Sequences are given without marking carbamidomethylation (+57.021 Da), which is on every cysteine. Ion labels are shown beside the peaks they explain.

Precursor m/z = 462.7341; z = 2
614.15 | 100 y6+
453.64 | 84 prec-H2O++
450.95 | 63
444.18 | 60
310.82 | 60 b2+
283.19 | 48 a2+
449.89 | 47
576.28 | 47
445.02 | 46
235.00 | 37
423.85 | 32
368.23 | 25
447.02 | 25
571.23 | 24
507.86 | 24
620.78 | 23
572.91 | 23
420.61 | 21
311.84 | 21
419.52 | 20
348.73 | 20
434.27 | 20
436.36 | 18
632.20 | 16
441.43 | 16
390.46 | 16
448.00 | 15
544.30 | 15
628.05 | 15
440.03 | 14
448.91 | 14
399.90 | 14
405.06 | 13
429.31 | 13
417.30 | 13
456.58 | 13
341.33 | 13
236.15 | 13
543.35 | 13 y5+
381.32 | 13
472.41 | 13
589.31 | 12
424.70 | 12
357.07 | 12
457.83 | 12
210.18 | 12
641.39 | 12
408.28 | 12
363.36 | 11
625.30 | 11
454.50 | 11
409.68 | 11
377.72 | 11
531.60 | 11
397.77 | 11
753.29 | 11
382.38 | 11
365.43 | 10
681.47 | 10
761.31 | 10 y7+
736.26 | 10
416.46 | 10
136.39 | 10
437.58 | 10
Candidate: YFAANNPK
Confidence in the match: 95%
Mods: none
Chemical formula: C43H61N11O12
Theoretical neutral mass: 923.4501 Da
Error: +3.8 ppm
Explained intensity: 23%
Bond coverage: 3 of 7
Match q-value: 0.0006
Source protein: Uncharacterized protein (C8U37_10614, A0A2T5IM28)
Location: 222-229
Protein's organism: Trichococcus patagoniensis
Measured neutral mass: 923.454 Da

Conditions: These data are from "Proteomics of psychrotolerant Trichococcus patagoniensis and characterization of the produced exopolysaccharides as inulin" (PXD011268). Sampled organism(s): Trichococcus patagoniensis. Experimental condition: strain: DSM 18806T; material: cells; treatment: growth at 30 °C; extract: French press lysate, in-gel tryptic digest; fraction: gel slice c. Peptides were generated by digestion with trypsin. Which instrument and fragmentation? LTQ Orbitrap and CID. Fragments were measured at unit resolution, so match them within 0.5 m/z.